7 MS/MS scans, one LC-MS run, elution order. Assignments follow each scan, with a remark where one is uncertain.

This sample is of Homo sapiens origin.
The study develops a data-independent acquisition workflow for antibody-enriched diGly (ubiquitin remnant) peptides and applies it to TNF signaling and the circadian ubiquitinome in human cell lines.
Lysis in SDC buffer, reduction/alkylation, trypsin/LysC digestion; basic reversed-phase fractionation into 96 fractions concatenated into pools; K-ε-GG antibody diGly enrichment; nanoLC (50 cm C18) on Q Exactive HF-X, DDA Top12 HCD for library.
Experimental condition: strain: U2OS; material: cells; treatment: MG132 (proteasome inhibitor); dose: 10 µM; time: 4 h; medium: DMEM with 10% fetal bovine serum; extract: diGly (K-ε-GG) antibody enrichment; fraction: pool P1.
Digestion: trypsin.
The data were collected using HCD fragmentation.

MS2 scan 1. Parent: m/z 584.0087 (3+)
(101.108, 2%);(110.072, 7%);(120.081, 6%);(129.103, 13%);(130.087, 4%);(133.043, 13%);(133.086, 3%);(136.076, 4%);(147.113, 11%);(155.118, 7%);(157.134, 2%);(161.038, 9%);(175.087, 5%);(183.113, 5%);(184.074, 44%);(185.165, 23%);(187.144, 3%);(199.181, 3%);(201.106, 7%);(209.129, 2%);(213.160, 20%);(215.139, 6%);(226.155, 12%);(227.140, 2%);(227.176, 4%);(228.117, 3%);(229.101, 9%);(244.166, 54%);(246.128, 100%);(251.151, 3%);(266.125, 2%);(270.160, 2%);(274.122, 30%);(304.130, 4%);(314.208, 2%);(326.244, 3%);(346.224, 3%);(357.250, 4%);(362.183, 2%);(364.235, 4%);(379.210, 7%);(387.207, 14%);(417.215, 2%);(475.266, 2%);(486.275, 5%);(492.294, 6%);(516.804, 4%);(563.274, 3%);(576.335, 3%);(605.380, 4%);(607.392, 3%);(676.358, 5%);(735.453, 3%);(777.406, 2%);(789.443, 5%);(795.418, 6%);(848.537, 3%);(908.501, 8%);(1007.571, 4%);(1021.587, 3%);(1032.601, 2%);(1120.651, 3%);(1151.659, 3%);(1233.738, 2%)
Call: C(cam)ILVITW(ox)IQHLIPK - favoured, 75%
Measured neutral mass: 1749.004 Da
What each peak is: 147.113 [y1] | 244.166 [y2] | 357.250 [y3] | 607.392 [y5] | 735.453 [y6] | 848.537 [y7] | 1151.659 [y9] | 576.335 [y9^2] | 274.122 [b2] | 387.207 [b3] | 486.275 [b4] | 129.103 [y1-H2O] | 130.087 [y1-NH3] | 226.155 [y2-H2O] | 227.140 [y2-NH3] | 133.043 [a1] | 246.128 [a2] | 185.165 [int LV-CO] | 187.144 [int IT-CO] | 199.181 [int IL-CO] | 213.160 [int LV] | 215.139 [int IT] | 227.176 [int IL] | 251.151 [int HL] | 266.125 [int QH] | 304.130 [int TW(ox)] | 314.208 [int VIT] | 326.244 [int ILV] | 364.235 [int HLI] | 379.210 [int IQH] | 417.215 [int ITW(ox)] | 492.294 [int IQHL] | 101.108 [imm. K] | 110.072 [imm. H]

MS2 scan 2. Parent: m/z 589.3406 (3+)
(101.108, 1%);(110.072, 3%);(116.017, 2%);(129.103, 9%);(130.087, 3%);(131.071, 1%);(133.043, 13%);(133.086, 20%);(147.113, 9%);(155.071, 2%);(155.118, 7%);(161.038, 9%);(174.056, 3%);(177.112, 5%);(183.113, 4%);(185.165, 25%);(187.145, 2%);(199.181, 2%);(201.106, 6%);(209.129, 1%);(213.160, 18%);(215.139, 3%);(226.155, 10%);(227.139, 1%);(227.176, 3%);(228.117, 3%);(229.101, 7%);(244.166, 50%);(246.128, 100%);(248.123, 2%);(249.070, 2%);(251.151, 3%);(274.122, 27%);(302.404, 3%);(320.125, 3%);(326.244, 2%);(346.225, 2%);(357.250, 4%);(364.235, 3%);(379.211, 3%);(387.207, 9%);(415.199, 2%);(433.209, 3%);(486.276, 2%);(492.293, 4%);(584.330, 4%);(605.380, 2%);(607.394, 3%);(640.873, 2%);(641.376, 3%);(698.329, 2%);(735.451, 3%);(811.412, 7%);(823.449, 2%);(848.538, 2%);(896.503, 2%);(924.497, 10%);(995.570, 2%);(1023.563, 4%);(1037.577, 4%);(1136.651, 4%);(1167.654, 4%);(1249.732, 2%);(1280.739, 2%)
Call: C(cam)ILVITW(diox)IQHLIPK - probable, 90%
Elemental formula: C83H136N20O20S | Error: +2.2 ppm | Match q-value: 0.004 | Protein: Proteasome activator complex subunit 2 (PSME2, Q9UL46) | Position in protein: 118-131 | Measured neutral mass: 1765.000 Da | Stretches of unproven order: C1-I2, T6-W7, H10-L11
What each peak is: 147.113 [y1] | 244.166 [y2] | 357.250 [y3] | 607.394 [y5] | 735.451 [y6] | 848.538 [y7] | 1167.654 [y9] | 584.330 [y9^2] | 1280.739 [y10] | 640.873 [y10^2] | 274.122 [b2] | 387.207 [b3] | 486.276 [b4] | 129.103 [y1-H2O] | 130.087 [y1-NH3] | 226.155 [y2-H2O] | 227.139 [y2-NH3] | 133.043 [a1] | 246.128 [a2] | 185.165 [int LV-CO] | 187.145 [int IT-CO] | 199.181 [int IL-CO] | 213.160 [int LV] | 215.139 [int IT] | 227.176 [int IL] | 251.151 [int HL] | 320.125 [int TW(diox)] | 326.244 [int ILV] | 364.235 [int HLI] | 379.211 [int IQH] | 415.199 [int ITW(diox)-H2O] | 433.209 [int ITW(diox)] | 492.293 [int IQHL] | 101.108 [imm. K] | 110.072 [imm. H] | 641.376 [y10^2 iso1]

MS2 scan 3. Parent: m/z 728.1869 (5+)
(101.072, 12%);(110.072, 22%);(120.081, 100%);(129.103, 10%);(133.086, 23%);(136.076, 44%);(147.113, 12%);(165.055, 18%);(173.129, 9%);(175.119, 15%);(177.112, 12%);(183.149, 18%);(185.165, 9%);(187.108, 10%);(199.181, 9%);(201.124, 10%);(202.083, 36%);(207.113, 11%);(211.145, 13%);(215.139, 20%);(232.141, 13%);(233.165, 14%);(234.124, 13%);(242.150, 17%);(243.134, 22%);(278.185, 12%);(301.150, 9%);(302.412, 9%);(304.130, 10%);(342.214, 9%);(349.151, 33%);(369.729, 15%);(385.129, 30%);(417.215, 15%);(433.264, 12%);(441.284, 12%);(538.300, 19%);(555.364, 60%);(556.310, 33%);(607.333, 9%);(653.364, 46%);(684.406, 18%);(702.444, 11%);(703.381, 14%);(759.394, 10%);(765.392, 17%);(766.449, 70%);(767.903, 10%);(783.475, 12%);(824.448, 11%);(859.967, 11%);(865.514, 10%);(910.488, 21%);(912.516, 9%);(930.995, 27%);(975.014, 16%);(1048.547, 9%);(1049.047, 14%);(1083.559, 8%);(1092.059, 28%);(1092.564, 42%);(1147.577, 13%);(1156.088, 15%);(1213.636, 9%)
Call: K(gg)VVDPIVSNFLQSFETAIEHNK(gg)EVEPLLGR - probable, 90%
Elemental formula: C162H258N44O51 | Error: +0.9 ppm | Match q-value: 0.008 | Protein: DNA-directed RNA polymerase III subunit RPC1 (POLR3A, O14802) | Position in protein: 184-213 | Measured neutral mass: 3635.898 Da | Stretches of unproven order: K1-V2, S8-F10, H20-K22, P26-L28
What each peak is: 175.119 [y1] | 232.141 [y2] | 555.364 [y5] | 278.185 [y5^2] | 684.406 [y6] | 783.475 [y7] | 912.516 [y8] | 703.381 [y11^2] | 767.903 [y12^2] | 824.448 [y13^2] | 859.967 [y14^2] | 910.488 [y15^2] | 975.014 [y16^2] | 1048.547 [y17^2] | 1092.059 [y18^2] | 1156.088 [y19^2] | 342.214 [b2] | 441.284 [b3] | 556.310 [b4] | 653.364 [b5] | 766.449 [b6] | 865.514 [b7] | 433.264 [b7^2] | 607.333 [b10^2] | 759.394 [y12-NH3^2] | 1083.559 [y18-NH3^2] | 1147.577 [y19-NH3^2] | 538.300 [b4-H2O] | 183.149 [int PI-CO] | 187.108 [int VS] | 202.083 [int SN] | 211.145 [int PI] | 215.139 [int IE-CO] | 242.150 [int LQ] | 243.134 [int IE] | 301.150 [int VSN] | 349.151 [int SNF] | 101.072 [imm. Q] | 110.072 [imm. H] | 120.081 [imm. F] | 1049.047 [y17^2 iso1] | 1092.564 [y18^2 iso1]

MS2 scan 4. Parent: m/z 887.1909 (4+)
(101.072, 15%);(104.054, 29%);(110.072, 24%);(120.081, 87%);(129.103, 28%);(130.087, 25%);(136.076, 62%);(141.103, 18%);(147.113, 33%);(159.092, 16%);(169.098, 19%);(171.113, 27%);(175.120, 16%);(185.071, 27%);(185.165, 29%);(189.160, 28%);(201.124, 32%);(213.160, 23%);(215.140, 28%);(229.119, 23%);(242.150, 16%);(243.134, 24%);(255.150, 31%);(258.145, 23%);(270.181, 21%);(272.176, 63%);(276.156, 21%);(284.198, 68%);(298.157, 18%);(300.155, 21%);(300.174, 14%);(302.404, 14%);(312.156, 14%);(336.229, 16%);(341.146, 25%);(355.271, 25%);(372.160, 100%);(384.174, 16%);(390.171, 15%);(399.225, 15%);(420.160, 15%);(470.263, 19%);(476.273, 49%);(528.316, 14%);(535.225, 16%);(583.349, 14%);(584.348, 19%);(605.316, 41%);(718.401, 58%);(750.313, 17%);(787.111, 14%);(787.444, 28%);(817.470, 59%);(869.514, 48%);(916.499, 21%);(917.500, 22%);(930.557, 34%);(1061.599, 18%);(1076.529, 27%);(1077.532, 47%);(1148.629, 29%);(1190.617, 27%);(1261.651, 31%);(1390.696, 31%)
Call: ELM(ox)YSGALLFFSHGQQNSAADLSMLVLESLEK isolated at M+1 - probable, 85%
Elemental formula: C157H246N38O51S2 | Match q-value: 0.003 | Protein: Golgi to ER traffic protein 4 homolog (GET4, Q7L5D6) | Position in protein: 64-95 | Measured neutral mass: 3544.734 Da (M+1 peak) | Stretches of unproven order: E1-L2, Y4-L22, S29-L30
What each peak is: 147.113 [y1] | 276.156 [y2] | 476.273 [y4] | 605.316 [y5] | 718.401 [y6] | 817.470 [y7] | 930.557 [y8] | 1061.599 [y9] | 1148.629 [y10] | 243.134 [b2] | 390.171 [b3] | 129.103 [y1-H2O] | 130.087 [y1-NH3] | 258.145 [y2-H2O] | 372.160 [b3-H2O] | 535.225 [b4-H2O] | 750.313 [b7-H2O] | 215.140 [a2] | 185.165 [int LV-CO] | 201.124 [int LS] | 213.160 [int LV] | 229.119 [int DL] | 242.150 [int GAL] | 300.155 [int ADL] | 101.072 [imm. Q] | 104.054 [imm. M] | 110.072 [imm. H] | 120.081 [imm. F] | 136.076 [imm. Y]

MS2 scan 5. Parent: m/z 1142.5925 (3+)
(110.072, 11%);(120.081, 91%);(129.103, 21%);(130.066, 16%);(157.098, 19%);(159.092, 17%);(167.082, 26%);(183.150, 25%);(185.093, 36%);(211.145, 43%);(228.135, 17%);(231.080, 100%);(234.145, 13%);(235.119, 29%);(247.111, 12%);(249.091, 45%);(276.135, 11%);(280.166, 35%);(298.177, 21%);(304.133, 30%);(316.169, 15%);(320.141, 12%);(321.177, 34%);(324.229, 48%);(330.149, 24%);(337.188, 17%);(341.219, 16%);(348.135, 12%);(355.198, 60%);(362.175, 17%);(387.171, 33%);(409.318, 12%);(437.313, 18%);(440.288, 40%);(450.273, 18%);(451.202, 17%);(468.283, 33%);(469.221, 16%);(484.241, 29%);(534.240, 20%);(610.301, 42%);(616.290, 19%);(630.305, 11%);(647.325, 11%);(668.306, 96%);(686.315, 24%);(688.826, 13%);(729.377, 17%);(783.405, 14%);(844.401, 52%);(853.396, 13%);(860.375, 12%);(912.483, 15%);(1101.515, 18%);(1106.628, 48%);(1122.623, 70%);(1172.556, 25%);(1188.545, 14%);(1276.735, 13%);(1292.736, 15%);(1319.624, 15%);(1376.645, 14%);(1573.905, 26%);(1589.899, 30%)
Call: FSPHFLDWAAFGVM(ox)TLPSIGIPLLLW(ox)YSSK - favoured, 70%
Measured neutral mass: 3424.756 Da
What each peak is: 234.145 [y2] | 321.177 [y3] | 484.241 [y4] | 686.315 [y5] | 912.483 [y7] | 1122.623 [y9] | 1292.736 [y11] | 1589.899 [y14] | 469.221 [b4] | 616.290 [b5] | 729.377 [b6] | 844.401 [b7] | 1101.515 [b9] | 1172.556 [b10] | 1319.624 [b11] | 1376.645 [b12] | 688.826 [b12^2] | 129.103 [y1-H2O] | 668.306 [y5-H2O] | 853.396 [b15-H2O^2] | 276.135 [int AFG] | 280.166 [int LPS-H2O] | 298.177 [int LPS] | 304.133 [int GVM(ox)] | 324.229 [int IPL] | 355.198 [int PSIG] | 362.175 [int M(ox)TL] | 437.313 [int IPLL] | 451.202 [int FGVM(ox)] | 468.283 [int PSIGI] | 610.301 [int PHFLD] | 110.072 [imm. H] | 120.081 [imm. F] | 159.092 [imm. W]

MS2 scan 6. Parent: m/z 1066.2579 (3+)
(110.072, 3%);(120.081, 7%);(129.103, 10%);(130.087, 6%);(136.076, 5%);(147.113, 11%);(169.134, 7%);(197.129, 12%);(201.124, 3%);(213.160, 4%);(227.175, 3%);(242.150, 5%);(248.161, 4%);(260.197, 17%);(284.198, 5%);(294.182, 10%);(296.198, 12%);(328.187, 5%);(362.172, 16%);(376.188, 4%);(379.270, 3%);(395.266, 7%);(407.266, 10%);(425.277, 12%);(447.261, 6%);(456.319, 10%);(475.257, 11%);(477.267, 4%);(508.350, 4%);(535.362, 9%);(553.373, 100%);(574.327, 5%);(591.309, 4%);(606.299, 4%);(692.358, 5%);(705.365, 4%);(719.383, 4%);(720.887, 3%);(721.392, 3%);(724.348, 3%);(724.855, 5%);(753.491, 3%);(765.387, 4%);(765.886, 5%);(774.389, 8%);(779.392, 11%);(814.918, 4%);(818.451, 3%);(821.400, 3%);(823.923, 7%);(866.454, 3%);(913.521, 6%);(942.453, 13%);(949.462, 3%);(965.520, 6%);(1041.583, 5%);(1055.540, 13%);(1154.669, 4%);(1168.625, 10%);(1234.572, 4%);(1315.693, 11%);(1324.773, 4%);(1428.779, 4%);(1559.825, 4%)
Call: LALC(cam)EHPQW(ox)TPVVVILGLLQC(cam)SIPPVLK - favoured, 70%
Measured neutral mass: 3195.752 Da
What each peak is: 147.113 [y1] | 260.197 [y2] | 456.319 [y4] | 553.373 [y5] | 753.491 [y7] | 913.521 [y8] | 1041.583 [y9] | 1154.669 [y10] | 1324.773 [y12] | 724.348 [b6] | 821.400 [b7] | 949.462 [b8] | 724.855 [b12^2] | 774.389 [b13^2] | 823.923 [b14^2] | 965.520 [b17^2] | 129.103 [y1-H2O] | 130.087 [y1-NH3] | 1234.572 [b10-H2O] | 765.387 [b13-H2O^2] | 814.918 [b14-H2O^2] | 169.134 [int PV-CO] | 197.129 [int PV] | 201.124 [int SI] | 213.160 [int VI] | 227.175 [int IL] | 242.150 [int LQ] | 284.198 [int ILG] | 294.182 [int PPV] | 296.198 [int PVV] | 395.266 [int PVVV] | 407.266 [int IPPV] | 508.350 [int PVVVI] | 110.072 [imm. H] | 765.886 [b13-H2O^2 iso1]

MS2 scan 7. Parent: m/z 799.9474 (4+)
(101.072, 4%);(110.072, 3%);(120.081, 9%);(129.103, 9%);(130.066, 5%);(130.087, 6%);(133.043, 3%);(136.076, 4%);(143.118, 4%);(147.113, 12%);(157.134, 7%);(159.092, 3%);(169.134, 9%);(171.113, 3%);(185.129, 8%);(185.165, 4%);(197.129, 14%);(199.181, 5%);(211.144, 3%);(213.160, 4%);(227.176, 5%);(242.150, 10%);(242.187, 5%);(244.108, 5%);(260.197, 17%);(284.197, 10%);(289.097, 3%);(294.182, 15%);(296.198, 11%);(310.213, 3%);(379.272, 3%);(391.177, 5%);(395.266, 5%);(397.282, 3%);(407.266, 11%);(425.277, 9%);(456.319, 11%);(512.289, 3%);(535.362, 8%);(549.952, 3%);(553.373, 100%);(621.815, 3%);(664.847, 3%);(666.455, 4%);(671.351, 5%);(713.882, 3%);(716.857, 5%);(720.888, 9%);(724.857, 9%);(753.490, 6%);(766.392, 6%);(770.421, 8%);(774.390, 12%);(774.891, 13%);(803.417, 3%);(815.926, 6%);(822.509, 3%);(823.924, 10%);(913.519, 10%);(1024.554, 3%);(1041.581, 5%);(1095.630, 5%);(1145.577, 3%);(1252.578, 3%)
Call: LALC(cam)EHPQW(ox)TPVVVILGLLQC(cam)SIPPVLK - outside chance, 30%
Measured neutral mass: 3195.760 Da
What each peak is: 147.113 [y1] | 260.197 [y2] | 456.319 [y4] | 553.373 [y5] | 666.455 [y6] | 753.490 [y7] | 913.519 [y8] | 1041.581 [y9] | 185.129 [b2] | 1252.578 [b10] | 724.857 [b12^2] | 774.390 [b13^2] | 823.924 [b14^2] | 129.103 [y1-H2O] | 130.087 [y1-NH3] | 242.187 [y2-H2O] | 1024.554 [y9-NH3] | 512.289 [y9-H2O^2] | 157.134 [a2] | 143.118 [int LG-CO] | 169.134 [int PV-CO] | 171.113 [int LG] | 185.165 [int VI-CO] | 197.129 [int PV] | 199.181 [int IL-CO] | 211.144 [int IP] | 213.160 [int VI] | 227.176 [int IL] | 242.150 [int LQ] | 284.197 [int ILG] | 289.097 [int QC(cam)] | 294.182 [int PPV] | 296.198 [int PVV] | 310.213 [int PVL] | 395.266 [int PVVV] | 397.282 [int ILGL] | 407.266 [int IPPV] | 101.072 [imm. Q] | 110.072 [imm. H] | 133.043 [imm. C(cam)] | 159.092 [imm. W] | 774.891 [b13^2 iso1]